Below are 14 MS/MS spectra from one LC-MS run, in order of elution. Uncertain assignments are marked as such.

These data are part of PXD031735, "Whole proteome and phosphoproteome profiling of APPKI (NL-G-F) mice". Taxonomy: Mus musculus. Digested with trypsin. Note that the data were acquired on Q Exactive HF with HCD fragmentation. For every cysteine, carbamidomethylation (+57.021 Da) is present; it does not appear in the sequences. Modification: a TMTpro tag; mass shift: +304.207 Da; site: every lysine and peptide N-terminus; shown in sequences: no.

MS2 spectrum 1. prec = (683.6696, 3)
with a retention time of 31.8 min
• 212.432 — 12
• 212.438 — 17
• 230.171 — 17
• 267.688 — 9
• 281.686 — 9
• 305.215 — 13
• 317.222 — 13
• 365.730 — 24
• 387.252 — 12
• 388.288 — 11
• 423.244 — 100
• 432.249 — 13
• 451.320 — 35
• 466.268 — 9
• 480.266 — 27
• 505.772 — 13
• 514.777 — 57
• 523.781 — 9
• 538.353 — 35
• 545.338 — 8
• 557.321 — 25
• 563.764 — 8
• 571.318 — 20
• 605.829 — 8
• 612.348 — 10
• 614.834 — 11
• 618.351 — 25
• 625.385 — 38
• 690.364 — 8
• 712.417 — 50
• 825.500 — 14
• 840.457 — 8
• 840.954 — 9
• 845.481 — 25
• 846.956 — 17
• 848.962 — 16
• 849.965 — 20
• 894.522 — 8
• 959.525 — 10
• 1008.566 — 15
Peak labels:
b2^2 281.686
intact tag 305.215
b4-98^2 365.730
b5-98^2 423.244
y1 451.320
b6-98^2 480.266
y2 538.353
b2-17 545.338
b7-98^2 563.764
y3 625.385
y4 712.417
y5 825.500
b5-98 845.481
y6-98 894.522
b6-98 959.525
y7-98 1008.566
Sequences that fit:
1) RTVS[+79.9663]DNS[+79.9663]LSSSK, probability 98%
PTMs: phosphorylation on S4 and phosphorylation on S7 | Calculated mass: 2047.9838 Da | Mass error: +1.6 ppm | Bond coverage: 6 of 11

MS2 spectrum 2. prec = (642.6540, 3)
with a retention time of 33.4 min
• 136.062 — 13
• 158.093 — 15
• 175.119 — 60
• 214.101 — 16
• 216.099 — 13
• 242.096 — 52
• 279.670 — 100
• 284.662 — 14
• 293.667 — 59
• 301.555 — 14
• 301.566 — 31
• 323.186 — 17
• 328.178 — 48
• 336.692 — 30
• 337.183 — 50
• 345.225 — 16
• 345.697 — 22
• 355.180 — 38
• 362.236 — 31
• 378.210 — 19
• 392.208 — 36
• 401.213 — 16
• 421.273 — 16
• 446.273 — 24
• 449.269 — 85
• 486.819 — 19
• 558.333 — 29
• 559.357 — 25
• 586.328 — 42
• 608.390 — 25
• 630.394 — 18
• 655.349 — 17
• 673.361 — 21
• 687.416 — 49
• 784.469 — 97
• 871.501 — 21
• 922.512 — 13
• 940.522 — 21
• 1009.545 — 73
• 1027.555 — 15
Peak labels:
y1-17 158.093
y1 175.119
internal SQ 216.099
b3-18^2 284.662
b3^2 293.667
b4-18^2 328.178
b4^2 337.183
y3 345.225
b1 362.236
b5-18^2 392.208
b5^2 401.213
a2 421.273
y4 446.273
b2 449.269
a3 558.333
y5 559.357
b3 586.328
y6 630.394
b4-18 655.349
b4 673.361
y7 687.416
y8 784.469
y9 871.501
y10-98 940.522
y11-98 1027.555
Sequences that fit:
1) GSHSQSS[+79.9663]SPGALTLGR, probability 70%
2) GSHSQSSS[+79.9663]PGALTLGR, probability 20%
3) GSHSQS[+79.9663]SSPGALTLGR, probability 5%
The site of the modification is ambiguous.

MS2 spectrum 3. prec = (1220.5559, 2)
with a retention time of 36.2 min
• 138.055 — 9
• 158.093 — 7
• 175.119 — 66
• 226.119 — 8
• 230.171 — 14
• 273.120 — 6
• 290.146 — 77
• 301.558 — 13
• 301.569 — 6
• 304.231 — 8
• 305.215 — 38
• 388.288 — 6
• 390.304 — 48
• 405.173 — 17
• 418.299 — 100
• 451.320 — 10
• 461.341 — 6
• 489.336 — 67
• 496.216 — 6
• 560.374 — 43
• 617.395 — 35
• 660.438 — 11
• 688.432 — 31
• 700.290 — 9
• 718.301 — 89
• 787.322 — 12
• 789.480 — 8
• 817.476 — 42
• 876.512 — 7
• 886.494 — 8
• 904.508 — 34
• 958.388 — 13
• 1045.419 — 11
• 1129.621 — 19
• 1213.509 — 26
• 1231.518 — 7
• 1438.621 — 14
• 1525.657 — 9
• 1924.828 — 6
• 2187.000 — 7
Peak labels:
y1-17 158.093
y1 175.119
internal PQ 226.119
y2-17 273.120
y2 290.146
intact tag 305.215
a1 390.304
y3 405.173
b1 418.299
a2 461.341
b2 489.336
b3 560.374
b4 617.395
a5 660.438
b5 688.432
y6-18 700.290
y6 718.301
y7-98 787.322
a6 789.480
b6 817.476
a7 876.512
b7-18 886.494
b7 904.508
y9-98 958.388
y10-98 1045.419
b9 1129.621
y12-98 1213.509
y14-98 1438.621
y15-98 1525.657
y20-98 1924.828
Sequences that fit:
1) LAAGAESPQPASGNS[+79.9663]PSEDDR, probability 98%
PTMs: phosphorylation on S15 | Calculated mass: 2439.0876 Da | Mass error: +4.0 ppm | Bond coverage: 12 of 20

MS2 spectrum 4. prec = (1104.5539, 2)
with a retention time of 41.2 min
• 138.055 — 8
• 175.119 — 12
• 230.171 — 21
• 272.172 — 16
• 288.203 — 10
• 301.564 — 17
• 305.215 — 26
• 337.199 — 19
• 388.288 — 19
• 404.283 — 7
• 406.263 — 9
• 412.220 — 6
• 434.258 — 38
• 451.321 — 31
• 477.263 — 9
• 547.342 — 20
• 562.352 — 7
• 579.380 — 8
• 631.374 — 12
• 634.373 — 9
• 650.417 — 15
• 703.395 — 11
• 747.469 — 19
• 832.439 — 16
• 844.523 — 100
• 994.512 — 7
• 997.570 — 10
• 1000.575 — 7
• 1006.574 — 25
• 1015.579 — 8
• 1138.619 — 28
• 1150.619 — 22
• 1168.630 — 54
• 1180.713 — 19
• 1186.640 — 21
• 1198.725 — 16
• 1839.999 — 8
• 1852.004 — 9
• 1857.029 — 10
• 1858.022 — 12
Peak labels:
intact tag 305.215
a1 406.263
b1 434.258
y1 451.321
b2 547.342
y2-17 562.352
y2 579.380
b3 634.373
y3 650.417
b4-98 703.395
y4 747.469
b5-98 832.439
y5 844.523
y8-98 1180.713
Sequences that fit:
1) ELSS[+79.9663]EPRT[+79.9663]PPAQK, probability 95%
PTMs: phosphorylation on S4 and phosphorylation on T8 | Calculated mass: 2207.0886 Da | Mass error: +2.1 ppm | Bond coverage: 8 of 12

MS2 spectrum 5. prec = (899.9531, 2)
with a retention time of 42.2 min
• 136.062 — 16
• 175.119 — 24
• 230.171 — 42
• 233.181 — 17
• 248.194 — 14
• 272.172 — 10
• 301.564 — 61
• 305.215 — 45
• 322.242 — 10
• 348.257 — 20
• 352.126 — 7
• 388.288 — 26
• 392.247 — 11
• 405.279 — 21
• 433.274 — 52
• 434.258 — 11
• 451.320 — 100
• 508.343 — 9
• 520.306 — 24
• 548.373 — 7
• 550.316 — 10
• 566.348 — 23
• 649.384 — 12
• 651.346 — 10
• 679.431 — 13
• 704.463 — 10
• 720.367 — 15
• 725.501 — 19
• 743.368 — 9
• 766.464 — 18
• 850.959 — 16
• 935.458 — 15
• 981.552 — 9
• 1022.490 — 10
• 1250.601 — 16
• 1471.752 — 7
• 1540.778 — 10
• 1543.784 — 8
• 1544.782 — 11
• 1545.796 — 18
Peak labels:
intact tag 305.215
a1 405.279
b1 433.274
y1 451.320
b2 520.306
y2 566.348
b3 651.346
y3 679.431
b4-98 720.367
y4 766.464
precursor-98^2 850.959
b6-98 935.458
y6 981.552
b7-98 1022.490
b9-98 1250.601
Sequences that fit:
1) QSMS[+79.9663]SQSLDK, probability 98%
PTMs: phosphorylation on S4 | Calculated mass: 1797.8829 Da | Mass error: +4.9 ppm | Bond coverage: 8 of 9

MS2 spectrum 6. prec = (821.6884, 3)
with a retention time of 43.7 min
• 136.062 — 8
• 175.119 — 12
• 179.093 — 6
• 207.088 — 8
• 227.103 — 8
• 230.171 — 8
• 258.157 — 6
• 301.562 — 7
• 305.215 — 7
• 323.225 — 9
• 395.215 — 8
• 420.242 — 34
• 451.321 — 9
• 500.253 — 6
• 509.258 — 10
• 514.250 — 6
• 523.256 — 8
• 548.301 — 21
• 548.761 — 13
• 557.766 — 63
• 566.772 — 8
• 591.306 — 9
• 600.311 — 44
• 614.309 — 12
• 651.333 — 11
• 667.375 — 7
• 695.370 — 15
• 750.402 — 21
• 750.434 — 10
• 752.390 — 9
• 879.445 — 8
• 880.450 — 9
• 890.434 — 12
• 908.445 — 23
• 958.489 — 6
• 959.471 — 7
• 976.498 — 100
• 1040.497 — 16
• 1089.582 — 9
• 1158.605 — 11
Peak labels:
y1 175.119
y2-64 258.157
intact tag 305.215
y3-64 395.215
b1 420.242
b7-98^2 523.256
b2 548.301
y5-64 651.333
a3 667.375
b3 695.370
y6-64 750.402
b4 752.390
y7-64 879.445
y7-64 iso1 880.450
b6-98 908.445
y8-64 976.498
y8 1040.497
y9-64 1089.582
Sequences that fit:
1) DQFGSS[+79.9663]HS[+79.9663]LPEVQQHM[+15.9949]R, probability 50%
2) DQFGS[+79.9663]SHS[+79.9663]LPEVQQHM[+15.9949]R, probability 45%
The site of the modification is ambiguous.

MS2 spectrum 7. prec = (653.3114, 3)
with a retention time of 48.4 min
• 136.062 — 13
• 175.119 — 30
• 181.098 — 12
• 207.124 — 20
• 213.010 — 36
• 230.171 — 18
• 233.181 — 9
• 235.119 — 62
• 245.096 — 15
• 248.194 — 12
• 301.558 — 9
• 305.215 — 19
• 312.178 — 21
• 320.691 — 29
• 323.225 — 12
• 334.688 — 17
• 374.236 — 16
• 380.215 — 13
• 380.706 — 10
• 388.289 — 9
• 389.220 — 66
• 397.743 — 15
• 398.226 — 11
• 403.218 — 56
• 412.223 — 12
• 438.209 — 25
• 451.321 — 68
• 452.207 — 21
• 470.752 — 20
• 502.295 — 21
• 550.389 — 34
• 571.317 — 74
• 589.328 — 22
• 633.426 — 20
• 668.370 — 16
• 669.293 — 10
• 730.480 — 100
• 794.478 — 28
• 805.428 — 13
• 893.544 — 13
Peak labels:
intact tag 305.215
y4^2 397.743
b5-98^2 412.223
y1 451.321
b5-18^2 452.207
b2-98 502.295
y2 550.389
b3-98 589.328
y3-64 633.426
b3-18 669.293
y4-64 730.480
y4 794.478
Sequences that fit:
1) S[+79.9663]QSPHY[+79.9663]PM[+15.9949]VK, probability 70%
2) S[+79.9663]QS[+79.9663]PHYPM[+15.9949]VK, probability 25%
The site of the modification is ambiguous.

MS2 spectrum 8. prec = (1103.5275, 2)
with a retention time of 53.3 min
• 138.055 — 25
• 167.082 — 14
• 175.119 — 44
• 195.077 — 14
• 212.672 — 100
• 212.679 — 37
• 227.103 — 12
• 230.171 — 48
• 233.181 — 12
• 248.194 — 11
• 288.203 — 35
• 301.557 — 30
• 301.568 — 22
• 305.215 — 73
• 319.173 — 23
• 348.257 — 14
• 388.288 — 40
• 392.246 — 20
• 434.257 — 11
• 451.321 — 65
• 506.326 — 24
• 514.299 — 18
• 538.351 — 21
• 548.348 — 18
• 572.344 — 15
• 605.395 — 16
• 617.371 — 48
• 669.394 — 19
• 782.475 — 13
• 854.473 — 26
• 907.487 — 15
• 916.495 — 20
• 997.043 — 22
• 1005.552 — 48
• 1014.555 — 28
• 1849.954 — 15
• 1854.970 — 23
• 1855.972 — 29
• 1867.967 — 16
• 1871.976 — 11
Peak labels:
intact tag 305.215
b1 392.246
y1 451.321
y2 538.351
b2 548.348
b3-98 617.371
y3 669.394
y4 782.475
Sequences that fit:
1) SRS[+79.9663]PSTES[+79.9663]QLMSK, probability 45%
2) SRS[+79.9663]PS[+79.9663]TESQLMSK, probability 25%
3) SRS[+79.9663]PST[+79.9663]ESQLMSK, probability 20%
The site of the modification is ambiguous.

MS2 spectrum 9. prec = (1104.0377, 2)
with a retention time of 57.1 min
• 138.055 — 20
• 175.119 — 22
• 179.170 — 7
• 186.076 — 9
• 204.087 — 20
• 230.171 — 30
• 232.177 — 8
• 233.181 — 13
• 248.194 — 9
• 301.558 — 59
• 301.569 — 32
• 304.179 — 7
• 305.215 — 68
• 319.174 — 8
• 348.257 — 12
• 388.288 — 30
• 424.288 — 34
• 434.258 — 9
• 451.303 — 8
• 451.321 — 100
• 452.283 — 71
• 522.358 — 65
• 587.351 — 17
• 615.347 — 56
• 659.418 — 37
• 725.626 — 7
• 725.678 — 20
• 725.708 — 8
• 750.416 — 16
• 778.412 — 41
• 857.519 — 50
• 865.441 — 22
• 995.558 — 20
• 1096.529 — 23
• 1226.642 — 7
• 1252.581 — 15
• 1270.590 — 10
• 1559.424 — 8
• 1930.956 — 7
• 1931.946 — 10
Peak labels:
intact tag 305.215
a1 424.288
y1 451.321
b1 452.283
y2 522.358
a2 587.351
b2 615.347
y3 659.418
a3 750.416
b3 778.412
y5 857.519
b4 865.441
b7 1096.529
b9-98 1252.581
Sequences that fit:
1) FYYSSGSSS[+79.9663]PTHAK, probability 90%
2) FYYSSGSS[+79.9663]SPTHAK, probability 5%
The site of the modification is ambiguous.
PTMs: phosphorylation on S9 | Calculated mass: 2206.0593 Da | Mass error: +0.7 ppm | Bond coverage: 9 of 13

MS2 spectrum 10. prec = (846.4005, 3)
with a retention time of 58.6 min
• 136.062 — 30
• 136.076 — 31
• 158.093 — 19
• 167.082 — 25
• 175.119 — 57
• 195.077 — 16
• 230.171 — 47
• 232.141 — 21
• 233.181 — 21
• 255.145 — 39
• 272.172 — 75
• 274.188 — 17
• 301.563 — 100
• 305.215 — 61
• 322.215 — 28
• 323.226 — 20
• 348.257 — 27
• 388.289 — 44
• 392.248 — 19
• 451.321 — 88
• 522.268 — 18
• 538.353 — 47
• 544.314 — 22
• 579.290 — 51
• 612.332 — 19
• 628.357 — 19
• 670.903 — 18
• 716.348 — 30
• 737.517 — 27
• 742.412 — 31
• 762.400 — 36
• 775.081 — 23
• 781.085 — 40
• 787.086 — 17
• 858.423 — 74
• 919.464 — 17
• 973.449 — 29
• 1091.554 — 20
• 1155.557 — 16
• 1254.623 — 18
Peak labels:
imm. Y 136.076
y1-17 158.093
y1 175.119
y2-17 255.145
y2 272.172
intact tag 305.215
b3-98^2 322.215
y4 522.268
b7-98^2 544.314
y5 579.290
y6 716.348
y8 858.423
y9 973.449
y11-98 1155.557
y12-98 1254.623
Sequences that fit:
1) RIS[+79.9663]QTSQVS[+79.9663]IDAAHGYSPR, probability 90%
PTMs: phosphorylation on S3 and phosphorylation on S9 | Calculated mass: 2536.1797 Da | Mass error: -0.0 ppm | Bond coverage: 7 of 18

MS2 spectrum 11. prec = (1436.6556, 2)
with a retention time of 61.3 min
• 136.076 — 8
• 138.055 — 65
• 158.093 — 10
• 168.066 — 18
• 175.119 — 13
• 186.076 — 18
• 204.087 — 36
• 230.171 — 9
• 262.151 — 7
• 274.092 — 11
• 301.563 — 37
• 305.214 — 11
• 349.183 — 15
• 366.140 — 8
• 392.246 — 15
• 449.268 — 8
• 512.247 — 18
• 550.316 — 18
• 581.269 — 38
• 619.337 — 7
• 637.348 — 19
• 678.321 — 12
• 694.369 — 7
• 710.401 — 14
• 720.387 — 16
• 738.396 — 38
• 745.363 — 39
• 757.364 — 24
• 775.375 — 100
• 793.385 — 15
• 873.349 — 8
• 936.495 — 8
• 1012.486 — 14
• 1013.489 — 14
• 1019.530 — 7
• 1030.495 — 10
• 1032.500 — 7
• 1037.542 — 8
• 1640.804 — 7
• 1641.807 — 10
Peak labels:
imm. Y 136.076
y1-17 158.093
y1 175.119
y2 262.151
intact tag 305.214
y3 349.183
internal AIT[+79.9663] 366.140
b1 392.246
b2 449.268
y4 512.247
b3 550.316
y5-98 581.269
b4-18 619.337
b4 637.348
y6-98 678.321
a5 710.401
b5-18 720.387
b5 738.396
y7-98 775.375
y7 873.349
b7 936.495
b8-18 1019.530
y10-98 1030.495
b8 1037.542
Sequences that fit:
1) SGTSTPTTPGSTAIT[+79.9663]PGTPPS[+79.9663]YSSR, probability 45%
2) SGTSTPTTPGS[+79.9663]TAITPGTPPS[+79.9663]YSSR, probability 25%
3) SGTSTPTTPGST[+79.9663]AITPGTPPS[+79.9663]YSSR, probability 15%
4) SGTSTPTT[+79.9663]PGSTAITPGTPPS[+79.9663]YSSR, probability 5%
The site of the modification is ambiguous.

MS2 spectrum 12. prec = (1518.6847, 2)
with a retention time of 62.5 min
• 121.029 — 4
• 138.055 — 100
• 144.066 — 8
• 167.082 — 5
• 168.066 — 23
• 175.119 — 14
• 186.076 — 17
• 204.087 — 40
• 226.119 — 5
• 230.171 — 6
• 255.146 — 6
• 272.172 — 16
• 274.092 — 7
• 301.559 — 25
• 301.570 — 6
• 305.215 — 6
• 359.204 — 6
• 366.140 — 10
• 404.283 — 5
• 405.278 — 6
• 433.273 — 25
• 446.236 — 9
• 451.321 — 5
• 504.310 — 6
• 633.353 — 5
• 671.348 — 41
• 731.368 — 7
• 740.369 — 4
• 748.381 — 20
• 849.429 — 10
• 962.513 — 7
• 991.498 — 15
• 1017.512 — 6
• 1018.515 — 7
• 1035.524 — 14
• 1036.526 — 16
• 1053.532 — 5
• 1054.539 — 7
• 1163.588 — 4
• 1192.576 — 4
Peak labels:
y1 175.119
y2-17 255.146
y2 272.172
intact tag 305.215
y3 359.204
a1 405.278
b1 433.273
y4 446.236
b2 504.310
b3 633.353
y6 671.348
y7-98 740.369
b4 748.381
b5 849.429
b6 962.513
y10-98 1035.524
y10-98 iso1 1036.526
b8 1163.588
Sequences that fit:
1) QAEDTISNASSQLSS[+79.9663]PPTS[+79.9663]PQSSPR, probability 40%
2) QAEDTISNAS[+79.9663]SQLSSPPTS[+79.9663]PQSSPR, probability 15%
3) QAEDTISNASS[+79.9663]QLSSPPTS[+79.9663]PQSSPR, probability 10%
4) QAEDTISNASSQLS[+79.9663]SPPTS[+79.9663]PQSSPR, probability 10%
The site of the modification is ambiguous.

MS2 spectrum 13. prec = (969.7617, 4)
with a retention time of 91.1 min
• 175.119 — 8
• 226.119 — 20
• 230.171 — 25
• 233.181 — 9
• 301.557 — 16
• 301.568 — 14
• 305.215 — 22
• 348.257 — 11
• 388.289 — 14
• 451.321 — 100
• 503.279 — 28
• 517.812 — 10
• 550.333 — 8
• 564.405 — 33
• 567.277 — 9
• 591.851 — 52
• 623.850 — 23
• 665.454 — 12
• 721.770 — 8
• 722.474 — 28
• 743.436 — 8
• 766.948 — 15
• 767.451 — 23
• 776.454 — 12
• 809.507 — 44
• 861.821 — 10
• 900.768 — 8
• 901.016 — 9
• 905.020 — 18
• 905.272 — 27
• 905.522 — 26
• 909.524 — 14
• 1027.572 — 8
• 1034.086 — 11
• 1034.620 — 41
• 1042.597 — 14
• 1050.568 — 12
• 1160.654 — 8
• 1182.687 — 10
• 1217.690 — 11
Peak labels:
internal PQ 226.119
intact tag 305.215
y1 451.321
y7^2 517.812
y2 564.405
b8-98^2 623.850
y3 665.454
y4 722.474
b4-64 743.436
y5 809.507
y16-17^2 1034.086
y7 1034.620
y16^2 1042.597
y20-98^2 1217.690
Sequences that fit:
1) M[+15.9949]NQLLSRT[+79.9663]PALS[+79.9663]PQRPLTTQQPQSGTLK, probability 75%
2) M[+15.9949]NQLLS[+79.9663]RTPALS[+79.9663]PQRPLTTQQPQSGTLK, probability 10%
The site of the modification is ambiguous.

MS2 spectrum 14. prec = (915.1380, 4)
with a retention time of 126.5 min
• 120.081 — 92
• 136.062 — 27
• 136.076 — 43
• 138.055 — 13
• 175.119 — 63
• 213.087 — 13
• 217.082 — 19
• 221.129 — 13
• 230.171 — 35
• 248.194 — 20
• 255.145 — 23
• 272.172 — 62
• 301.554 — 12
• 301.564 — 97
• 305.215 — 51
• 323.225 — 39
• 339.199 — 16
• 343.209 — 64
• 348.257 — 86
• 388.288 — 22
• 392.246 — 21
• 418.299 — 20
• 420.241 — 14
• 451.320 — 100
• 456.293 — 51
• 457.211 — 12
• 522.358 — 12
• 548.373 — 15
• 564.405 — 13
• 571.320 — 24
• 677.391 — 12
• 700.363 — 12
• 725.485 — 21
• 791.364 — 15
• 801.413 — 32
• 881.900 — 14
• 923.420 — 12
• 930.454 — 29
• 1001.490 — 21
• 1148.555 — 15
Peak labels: -
Sequences that fit: no reliable match